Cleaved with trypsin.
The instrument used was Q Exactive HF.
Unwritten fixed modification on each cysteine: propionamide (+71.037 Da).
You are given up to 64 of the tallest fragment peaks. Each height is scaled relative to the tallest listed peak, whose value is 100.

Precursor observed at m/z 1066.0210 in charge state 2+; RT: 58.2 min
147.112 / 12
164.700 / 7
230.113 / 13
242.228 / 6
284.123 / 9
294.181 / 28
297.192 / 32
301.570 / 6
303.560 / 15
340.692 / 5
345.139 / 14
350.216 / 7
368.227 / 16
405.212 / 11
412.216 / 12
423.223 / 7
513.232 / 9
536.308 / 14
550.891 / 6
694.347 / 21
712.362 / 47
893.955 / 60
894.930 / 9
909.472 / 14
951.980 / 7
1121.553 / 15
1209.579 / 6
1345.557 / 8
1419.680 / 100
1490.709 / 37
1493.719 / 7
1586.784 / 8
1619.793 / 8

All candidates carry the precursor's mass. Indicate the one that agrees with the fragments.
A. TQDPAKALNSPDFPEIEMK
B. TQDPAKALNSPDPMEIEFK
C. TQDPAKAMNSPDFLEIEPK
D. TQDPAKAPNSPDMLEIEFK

D.

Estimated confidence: 0.99
Peaks accounted for:
147.112 y(1)
230.113 b(2)
284.123 int DPA
294.181 y(2)
297.192 int PAK
345.139 b(3)
368.227 int PAKA
405.212 y(3)-H2O
412.216 int DPAK
423.223 y(3)
513.232 b(5)
536.308 y(4)
694.347 b(7)-H2O
712.362 b(7)
893.955 y(16)++
909.472 y(7)
1121.553 y(9)
1419.680 y(12)
1490.709 y(13)